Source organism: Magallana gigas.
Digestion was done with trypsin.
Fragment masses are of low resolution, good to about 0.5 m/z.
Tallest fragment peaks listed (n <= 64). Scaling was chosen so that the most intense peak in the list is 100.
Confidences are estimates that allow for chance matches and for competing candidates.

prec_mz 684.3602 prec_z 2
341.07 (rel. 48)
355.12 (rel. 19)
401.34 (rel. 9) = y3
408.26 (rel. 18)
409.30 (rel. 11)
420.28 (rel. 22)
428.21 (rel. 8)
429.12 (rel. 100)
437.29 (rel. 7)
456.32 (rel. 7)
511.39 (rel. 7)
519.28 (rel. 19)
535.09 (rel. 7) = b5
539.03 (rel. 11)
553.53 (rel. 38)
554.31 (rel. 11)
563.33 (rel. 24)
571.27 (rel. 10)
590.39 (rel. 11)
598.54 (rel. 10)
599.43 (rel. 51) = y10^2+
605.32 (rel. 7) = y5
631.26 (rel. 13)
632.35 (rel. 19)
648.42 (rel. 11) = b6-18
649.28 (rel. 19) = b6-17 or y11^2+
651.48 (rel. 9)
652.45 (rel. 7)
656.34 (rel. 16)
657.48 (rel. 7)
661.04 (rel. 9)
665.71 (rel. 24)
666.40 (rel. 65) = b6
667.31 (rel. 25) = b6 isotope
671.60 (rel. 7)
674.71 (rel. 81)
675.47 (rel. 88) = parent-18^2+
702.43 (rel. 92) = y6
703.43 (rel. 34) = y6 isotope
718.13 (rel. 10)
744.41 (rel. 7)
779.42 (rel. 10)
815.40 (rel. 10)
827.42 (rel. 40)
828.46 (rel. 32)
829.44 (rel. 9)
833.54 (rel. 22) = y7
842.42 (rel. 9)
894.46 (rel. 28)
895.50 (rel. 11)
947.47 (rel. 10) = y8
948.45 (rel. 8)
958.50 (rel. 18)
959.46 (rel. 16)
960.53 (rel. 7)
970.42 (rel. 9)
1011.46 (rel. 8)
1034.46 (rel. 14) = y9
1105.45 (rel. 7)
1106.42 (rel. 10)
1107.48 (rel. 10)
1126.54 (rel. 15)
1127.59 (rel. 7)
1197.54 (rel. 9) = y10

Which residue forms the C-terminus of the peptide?
Arginine [R].

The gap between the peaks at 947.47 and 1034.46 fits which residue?
gap=86.99; residue=serine (S); residue mass=87.03

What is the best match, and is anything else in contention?
AVYSNMPGFLLR
Match probability: 99%

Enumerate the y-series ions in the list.
y3, y5, y6, y7, y8, y9 and y10.

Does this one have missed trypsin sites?
No missed cleavages.